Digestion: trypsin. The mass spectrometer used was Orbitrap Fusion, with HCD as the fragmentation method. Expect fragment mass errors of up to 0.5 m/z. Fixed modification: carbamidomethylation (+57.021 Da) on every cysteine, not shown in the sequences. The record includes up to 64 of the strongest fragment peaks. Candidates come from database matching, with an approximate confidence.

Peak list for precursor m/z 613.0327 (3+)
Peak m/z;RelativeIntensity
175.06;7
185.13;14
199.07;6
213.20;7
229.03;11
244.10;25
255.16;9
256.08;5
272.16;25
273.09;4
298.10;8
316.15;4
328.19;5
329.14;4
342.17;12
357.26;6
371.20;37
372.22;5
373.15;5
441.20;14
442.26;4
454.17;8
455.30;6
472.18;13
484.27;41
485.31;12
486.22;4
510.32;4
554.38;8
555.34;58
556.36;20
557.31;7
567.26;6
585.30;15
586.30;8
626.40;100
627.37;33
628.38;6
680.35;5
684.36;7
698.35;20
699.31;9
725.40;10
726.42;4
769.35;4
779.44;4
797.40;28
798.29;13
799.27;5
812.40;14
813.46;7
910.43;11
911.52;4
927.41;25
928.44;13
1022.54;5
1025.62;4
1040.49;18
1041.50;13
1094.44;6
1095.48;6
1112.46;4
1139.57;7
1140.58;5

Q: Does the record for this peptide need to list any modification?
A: None.

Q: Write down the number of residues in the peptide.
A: 18 amino acid residues.

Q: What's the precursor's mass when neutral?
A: In daltons, 1836.076, from (m/z − 1.00728) × 3.

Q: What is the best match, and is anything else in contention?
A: SGVIDILVIDSVAALVPR
Assignment confidence: 99%

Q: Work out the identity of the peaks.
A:
  626.40 y6
  555.34 y5
  484.27 y4
  371.20 y3
  627.37 y6 isotope
  797.40 b8 or y15 2+
  244.10 b3
  927.41 y9
  272.16 y2
  556.36 y5 isotope
  698.35 b7
  1040.49 y10
  585.30 b6
  812.40 y8
  472.18 b5
  1041.50 y10 isotope
  928.44 y9 isotope
  485.31 y4 isotope
  910.43 b9 or y9-NH3
  725.40 y7
  699.31 b7 isotope
  255.16 y2-NH3
  454.17 b5-H2O
  1139.57 y11
  813.46 y8 isotope
  175.06 y1
  567.26 b6-H2O
  357.26 b4
  1140.58 y11 isotope
  372.22 y3 isotope
  680.35 b7-H2O
  1022.54 y10-H2O
  1025.62 b10
  726.42 y7 isotope
  1112.46 b11
  779.44 b8-H2O

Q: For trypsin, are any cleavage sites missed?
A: None.